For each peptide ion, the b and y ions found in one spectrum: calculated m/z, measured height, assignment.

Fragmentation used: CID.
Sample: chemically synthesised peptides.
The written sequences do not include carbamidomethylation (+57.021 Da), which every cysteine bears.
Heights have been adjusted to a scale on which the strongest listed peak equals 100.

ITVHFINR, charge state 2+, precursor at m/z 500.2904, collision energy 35
(175.119, 3) <y1>, (215.139, 7) <b2>, (226.137, 1) <b4++>, (275.161, 1) <y4++>, (289.162, 8) <y2>, (314.207, 1) <b3>, (343.690, 100) <y5++>, (356.213, 1) <b6++>, (393.224, 76) <y6++>, (402.246, 30) <y3>,
(413.235, 2) <b7++>, (443.748, 69) <y7++>, (451.266, 22) <b4>, (549.314, 94) <y4>, (598.335, 15) <b5>, (686.373, 81) <y5>, (711.419, 5) <b6>, (785.442, 37) <y6>, (825.462, 6) <b7>, (886.489, 5) <y7>

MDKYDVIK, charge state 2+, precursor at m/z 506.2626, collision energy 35
(147.113, 7) <y1>, (247.075, 18) <b2>, (260.197, 11) <y2>, (319.181, 1) <y5++>, (327.134, 1) <b5++>, (359.265, 50) <y3>, (375.170, 40) <b3>, (376.668, 1) <b6++>, (383.229, 89) <y6++>, (440.742, 54) <y7++>,
(474.292, 23) <y4>, (538.233, 12) <b4>, (637.356, 100) <y5>, (653.260, 49) <b5>, (752.328, 27) <b6>, (765.451, 67) <y6>, (865.412, 57) <b7>, (880.477, 56) <y7>

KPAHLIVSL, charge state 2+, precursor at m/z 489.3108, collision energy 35
(132.102, 1) <y1>, (219.134, 46) <y2>, (226.155, 3) <b2>, (274.171, 1) <b5++>, (297.192, 1) <b3>, (318.202, 15) <y3>, (330.713, 11) <b6++>, (341.218, 1) <y6++>, (376.737, 1) <y7++>, (380.247, 51) <b7++>,
(423.763, 100) <b8++>, (425.263, 1) <y8++>, (431.286, 6) <y4>, (434.251, 7) <b4>, (544.370, 3) <y5>, (547.335, 13) <b5>, (660.419, 47) <b6>, (681.429, 4) <y6>, (752.466, 3) <y7>, (759.488, 76) <b7>,
(846.520, 9) <b8>, (849.519, 4) <y8>

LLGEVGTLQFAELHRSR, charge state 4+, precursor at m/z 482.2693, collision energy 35
(175.119, 1) <y1>, (209.630, 1) <y3++>, (223.470, 1) <y5+++>, (227.175, 13) <b2>, (262.151, 1) <y2>, (278.159, 1) <y4++>, (284.197, 1) <b3>, (290.163, 1) <y7+++>, (339.186, 1) <y8+++>, (381.872, 2) <y9+++>,
(399.222, 1) <y6++>, (413.239, 2) <b4>, (418.252, 1) <y3>, (419.567, 2) <y10+++>, (434.741, 5) <y7++>, (453.249, 1) <y11+++>, (472.257, 3) <y12+++>, (505.279, 9) <y13+++>, (508.275, 11) <y8++>, (512.308, 1) <b5>,
(548.294, 1) <y14+++>, (555.642, 3) <b15+++>, (567.301, 100) <y15+++>, (569.329, 1) <b6>, (572.305, 20) <y9++>, (584.653, 1) <b16+++>, (604.995, 10) <y16+++>, (628.847, 3) <y10++>, (668.395, 1) <y5>, (670.377, 3) <b7>,
(679.370, 1) <y11++>, (707.881, 12) <y12++>, (757.415, 9) <y13++>, (783.461, 1) <b8>, (821.937, 1) <y14++>, (832.960, 1) <b15++>, (850.447, 1) <y15++>, (911.520, 1) <b9>

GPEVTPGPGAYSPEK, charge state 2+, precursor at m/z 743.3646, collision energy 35
(276.155, 1) <y2>, (284.124, 5) <b3>, (373.208, 2) <y3>, (376.185, 1) <y7++>, (383.193, 4) <b4>, (424.711, 1) <y8++>, (453.222, 1) <y9++>, (460.240, 3) <y4>, (484.240, 18) <b5>, (501.748, 2) <y10++>,
(552.272, 3) <y11++>, (581.293, 1) <b6>, (623.304, 2) <y5>, (638.314, 1) <b7>, (666.328, 1) <y13++>, (694.341, 1) <y6>, (714.854, 2) <y14++>, (751.362, 1) <y7>, (792.389, 1) <b9>, (848.415, 4) <y8>,
(863.426, 1) <b10>, (905.436, 5) <y9>, (1002.489, 100) <y10>, (1026.489, 3) <b11>, (1103.537, 29) <y11>, (1113.521, 3) <b12>, (1202.605, 5) <y12>, (1210.574, 1) <b13>, (1331.648, 1) <y13>, (1339.616, 1) <b14>

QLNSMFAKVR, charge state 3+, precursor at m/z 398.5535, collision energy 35
(175.119, 4) <y1>, (201.645, 7) <y3++>, (237.163, 6) <y4++>, (242.150, 6) <b2>, (274.187, 5) <y2>, (310.698, 47) <y5++>, (376.218, 46) <y6++>, (402.282, 3) <y3>, (419.734, 100) <y7++>, (473.319, 2) <y4>,
(476.755, 100) <y8++>, (510.271, 1) <b9++>, (533.297, 8) <y9++>, (574.265, 1) <b5>, (620.388, 3) <y5>

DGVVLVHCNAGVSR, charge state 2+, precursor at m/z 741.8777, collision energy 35
(262.151, 2) <y2>, (272.124, 12) <b3>, (360.706, 1) <b7++>, (361.219, 1) <y3>, (371.193, 11) <b4>, (382.179, 1) <y7++>, (418.241, 4) <y4>, (440.721, 1) <b8++>, (450.709, 16) <y8++>, (484.277, 16) <b5>,
(489.278, 4) <y5>, (533.261, 1) <b10++>, (556.785, 20) <y10++>, (561.772, 1) <b11++>, (583.345, 7) <b6>, (603.321, 10) <y6>, (606.319, 26) <y11++>, (611.306, 1) <b12++>, (654.822, 1) <b13++>, (655.854, 3) <y12++>,
(720.404, 12) <b7>, (763.352, 38) <y7>, (880.435, 5) <b8>, (900.410, 100) <y8>, (994.477, 2) <b9>, (999.479, 44) <y9>, (1065.515, 3) <b10>, (1112.563, 22) <y10>, (1122.536, 2) <b11>, (1211.631, 4) <y11>,
(1221.604, 4) <b12>, (1308.636, 1) <b13>, (1310.700, 1) <y12>, (1367.721, 1) <y13>

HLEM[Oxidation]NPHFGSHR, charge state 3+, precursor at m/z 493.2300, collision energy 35
(175.119, 13) <y1>, (200.109, 1) <y3++>, (228.619, 1) <y4++>, (251.150, 33) <b2>, (264.118, 1) <b4++>, (302.154, 4) <y5++>, (312.178, 3) <y2>, (321.139, 1) <b5++>, (369.666, 2) <b6++>, (370.683, 8) <y6++>,
(380.193, 7) <b3>, (399.210, 6) <y3>, (419.209, 20) <y7++>, (438.195, 19) <b7++>, (456.231, 43) <y4>, (476.231, 23) <y8++>, (511.729, 16) <b8++>, (527.228, 3) <b4>, (540.240, 4) <b9++>, (549.749, 15) <y9++>,
(583.756, 9) <b10++>, (603.300, 55) <y5>, (614.270, 100) <y10++>, (641.271, 18) <b5>, (652.285, 33) <b11++>, (670.812, 95) <y11++>, (738.324, 6) <b6>, (740.359, 7) <y6>, (837.411, 5) <y7>, (875.383, 5) <b7>,
(951.454, 2) <y8>, (1166.505, 2) <b10>

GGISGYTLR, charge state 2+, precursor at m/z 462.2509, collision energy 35
(175.119, 5) <y1>, (228.134, 23) <b3>, (288.203, 8) <y2>, (305.171, 1) <y5++>, (315.166, 38) <b4>, (348.687, 2) <y6++>, (372.188, 16) <b5>, (389.251, 20) <y3>, (405.229, 18) <y7++>, (433.740, 4) <y8++>,
(535.251, 13) <b6>, (552.314, 32) <y4>, (609.336, 79) <y5>, (636.299, 4) <b7>, (696.367, 100) <y6>, (749.383, 6) <b8>, (809.452, 1) <y7>